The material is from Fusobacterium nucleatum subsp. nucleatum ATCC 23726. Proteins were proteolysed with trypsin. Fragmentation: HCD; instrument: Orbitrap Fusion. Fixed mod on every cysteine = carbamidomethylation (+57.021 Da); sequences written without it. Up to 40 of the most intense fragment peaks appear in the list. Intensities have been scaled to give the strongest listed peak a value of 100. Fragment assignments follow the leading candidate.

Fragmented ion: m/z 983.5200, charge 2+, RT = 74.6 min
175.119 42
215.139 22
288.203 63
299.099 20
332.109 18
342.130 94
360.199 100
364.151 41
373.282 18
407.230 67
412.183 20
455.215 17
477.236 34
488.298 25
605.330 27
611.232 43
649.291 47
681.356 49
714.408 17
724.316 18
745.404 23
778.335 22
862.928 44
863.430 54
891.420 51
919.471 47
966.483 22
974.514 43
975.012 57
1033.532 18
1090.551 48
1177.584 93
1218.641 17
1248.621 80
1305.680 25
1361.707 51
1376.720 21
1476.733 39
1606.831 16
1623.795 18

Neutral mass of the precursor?
1965.025 Da, obtained as 2 × (m/z − 1.00728).

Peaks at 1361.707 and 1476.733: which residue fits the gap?
Gap of 115.026 observed, consistent with residue mass 115.027 for aspartate (D).

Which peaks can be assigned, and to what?
y1	175.12
y3	360.20
y6	649.29
y7	778.34
y8	891.42
y9	1033.53
y10	1090.55
y11	1177.58
y12	1248.62
y13	1361.71
y13++	681.36
y14	1476.73
y15	1623.80
y16++	862.93
y17++	919.47
b5	605.33
b15	1606.83
prec-H2O++	974.51
prec-NH3++	975.01
int. LT	215.14
int. TFD	364.15
int. LTFD	477.24
y16++ 13C	863.43

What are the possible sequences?
KLTFDLASGK[+14.0157]LESSDANR
Assignment confidence: 90%

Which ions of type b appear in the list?
b5 and b15.

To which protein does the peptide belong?
Outer membrane autotransporter barrel domain protein (HMPREF0397_1639, D5REK4), residues 2276 to 2293.